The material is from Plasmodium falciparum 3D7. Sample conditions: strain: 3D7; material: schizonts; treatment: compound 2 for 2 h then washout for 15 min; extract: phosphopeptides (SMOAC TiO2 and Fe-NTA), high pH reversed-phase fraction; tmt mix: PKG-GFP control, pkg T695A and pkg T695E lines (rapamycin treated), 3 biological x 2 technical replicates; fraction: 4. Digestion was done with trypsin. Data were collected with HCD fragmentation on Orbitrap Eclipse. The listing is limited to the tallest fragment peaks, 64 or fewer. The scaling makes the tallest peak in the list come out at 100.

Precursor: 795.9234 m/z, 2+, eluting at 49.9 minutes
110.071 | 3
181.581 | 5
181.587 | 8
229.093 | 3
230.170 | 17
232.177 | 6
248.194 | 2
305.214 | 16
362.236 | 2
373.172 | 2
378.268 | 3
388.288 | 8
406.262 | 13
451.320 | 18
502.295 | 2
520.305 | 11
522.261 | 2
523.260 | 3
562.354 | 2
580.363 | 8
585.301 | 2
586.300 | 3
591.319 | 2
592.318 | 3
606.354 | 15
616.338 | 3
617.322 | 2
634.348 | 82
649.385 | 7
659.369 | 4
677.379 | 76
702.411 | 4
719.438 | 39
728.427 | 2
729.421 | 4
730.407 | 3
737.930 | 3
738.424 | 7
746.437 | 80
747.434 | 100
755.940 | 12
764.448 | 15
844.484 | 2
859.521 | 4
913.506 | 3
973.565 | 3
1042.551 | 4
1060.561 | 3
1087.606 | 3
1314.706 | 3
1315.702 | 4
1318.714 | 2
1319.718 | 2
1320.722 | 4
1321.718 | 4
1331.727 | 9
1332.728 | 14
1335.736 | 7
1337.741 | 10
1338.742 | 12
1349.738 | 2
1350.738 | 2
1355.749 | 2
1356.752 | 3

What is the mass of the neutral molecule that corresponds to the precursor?
1589.832 Da, calculated as (m/z − 1.00728) × 2.

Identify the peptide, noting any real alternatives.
{"[TMTpro]-TNNIPS[Phospho]EK[TMTpro]": "99%"}

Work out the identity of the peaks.
451.320 [y1 +K[TMTpro]] | 580.363 [y2 +E] | 406.262 [b1 +[TMTpro]-T] | 520.305 [b2 +N] | 634.348 [b3 +N] | 747.434 [b4 +I] | 844.484 [b5 +P] | 562.354 [y2-H2O] | 649.385 [y3-H3PO4] | 746.437 [y4-H3PO4] | 859.521 [y5-H3PO4] | 973.565 [y6-H3PO4] | 1087.606 [y7-H3PO4] | 502.295 [b2-H2O] | 616.338 [b3-H2O] | 617.322 [b3-NH3] | 729.421 [b4-H2O] | 730.407 [b4-NH3] | 913.506 [b6-H3PO4] | 1042.551 [b7-H3PO4] | 378.268 [a1] | 606.354 [a3] | 719.438 [a4] | 229.093 [int NN] | 305.214 [whole tag]

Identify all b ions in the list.
b1, b2, b3, b4 and b5.

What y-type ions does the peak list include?
y1 and y2.

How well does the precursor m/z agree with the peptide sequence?
Expected m/z 795.9228; deviation +0.7 ppm.